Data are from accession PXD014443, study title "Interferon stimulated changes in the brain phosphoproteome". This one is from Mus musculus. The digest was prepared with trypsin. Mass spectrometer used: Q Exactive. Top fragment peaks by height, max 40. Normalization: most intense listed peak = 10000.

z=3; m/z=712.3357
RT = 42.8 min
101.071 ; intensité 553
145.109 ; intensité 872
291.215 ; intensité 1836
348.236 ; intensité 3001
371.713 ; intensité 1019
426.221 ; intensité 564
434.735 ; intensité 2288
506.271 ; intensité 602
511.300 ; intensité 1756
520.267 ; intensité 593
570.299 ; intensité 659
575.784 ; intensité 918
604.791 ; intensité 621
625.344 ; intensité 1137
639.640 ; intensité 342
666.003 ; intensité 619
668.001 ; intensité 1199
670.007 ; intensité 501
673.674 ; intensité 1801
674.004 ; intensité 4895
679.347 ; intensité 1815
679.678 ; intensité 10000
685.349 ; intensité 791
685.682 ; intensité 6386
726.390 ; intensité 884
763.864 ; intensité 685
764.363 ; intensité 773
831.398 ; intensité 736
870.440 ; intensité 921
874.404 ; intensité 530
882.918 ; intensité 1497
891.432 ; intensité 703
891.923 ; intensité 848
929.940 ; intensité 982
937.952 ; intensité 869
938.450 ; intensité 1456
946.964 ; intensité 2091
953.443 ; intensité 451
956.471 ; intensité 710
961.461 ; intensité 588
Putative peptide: (itraq4)-NRGNRGS(ph)GGGQGSTNYGK(itraq4) - very strong, 99%
Molecular formula: C76[13C]6H136N31[15N]2O32P
Cleavages seen: 7 of 17
Residues whose order the peaks leave open: N1-R5, G6-Q11, G12-S13
Peak identities: 101.071: Imm-Q; 145.109: tag ion; 291.215: y(1); 348.236: y(2); 371.713: b(5)^2+; 434.735: b(7)-98^2+; 511.300: y(3); 520.267: b(10)-98^2+; 625.344: y(4); 679.678: parent-98^3+; 726.390: y(5); 763.864: b(15)-98^2+; 764.363: b(15)-98^2+ iso1; 870.440: y(7)